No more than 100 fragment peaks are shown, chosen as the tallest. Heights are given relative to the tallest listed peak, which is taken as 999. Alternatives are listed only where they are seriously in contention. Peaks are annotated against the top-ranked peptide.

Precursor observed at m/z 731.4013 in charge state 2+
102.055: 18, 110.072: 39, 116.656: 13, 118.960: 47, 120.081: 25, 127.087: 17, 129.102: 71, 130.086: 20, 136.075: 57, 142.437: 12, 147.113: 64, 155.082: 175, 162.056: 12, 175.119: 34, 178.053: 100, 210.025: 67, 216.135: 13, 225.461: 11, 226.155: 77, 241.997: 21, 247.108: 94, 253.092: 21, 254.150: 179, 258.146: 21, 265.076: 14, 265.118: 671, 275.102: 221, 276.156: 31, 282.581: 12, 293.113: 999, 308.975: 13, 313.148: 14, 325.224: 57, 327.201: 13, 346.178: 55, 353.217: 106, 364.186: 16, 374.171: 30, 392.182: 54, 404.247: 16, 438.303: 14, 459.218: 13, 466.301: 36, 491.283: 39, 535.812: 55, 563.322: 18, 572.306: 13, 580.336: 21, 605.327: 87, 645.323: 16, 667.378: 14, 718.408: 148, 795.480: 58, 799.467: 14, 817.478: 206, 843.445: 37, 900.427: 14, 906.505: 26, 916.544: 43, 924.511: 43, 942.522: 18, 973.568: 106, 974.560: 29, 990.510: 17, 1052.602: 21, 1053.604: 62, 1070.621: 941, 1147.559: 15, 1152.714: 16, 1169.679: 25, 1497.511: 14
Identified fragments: y1 +K (147.11), y2 +E (276.16), y3 +K (404.25), y4 +S (491.28), y5 +N (605.33), y6 +L (718.41), y7 +V (817.48), y8 +V (916.54), y9 +G (973.57), y10 +P (1070.62), y10(2+) (535.81), y11 +V (1169.68), b2 +EY (293.11), b3 +V (392.18), b6 +PGV (645.32), y1-H2O (129.10), y1-NH3 (130.09), y2-H2O (258.15), y7-H2O (799.47), y10-H2O (1052.60), y10-NH3 (1053.60), b2-H2O (275.10), b3-H2O (374.17), a1 (102.06), a2 (265.12), a3 (364.19), int PG-CO (127.09), int PG (155.08), int SK (216.14), int VPG (254.15), int VLN (327.20), int VPGV (353.22), int NSKE (459.22), int PGVVL (466.30), imm. Y (136.08)
Plausible peptides:
1) EYVPGVVLNSKEK 99%
Modified residues: none
Calculated monoisotopic mass: 1460.7875 Da
Precursor mass error: +0.4 ppm
Share of listed intensity explained: 81%
Bonds covered: 11 of 12
Protein match: Uncharacterized protein (LtaPh_2624200, A0A640KK23)
Location: 45-57
Protein's organism: Leishmania tarentolae
Measured neutral mass: 1460.788 Da
Residues the ladder does not order: E1-Y2

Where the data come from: The study's record names Leishmania tarentolae and Trypanosoma cruzi cruzi. The digesting enzyme was trypsin. MS/MS on Q Exactive, fragmentation by HCD.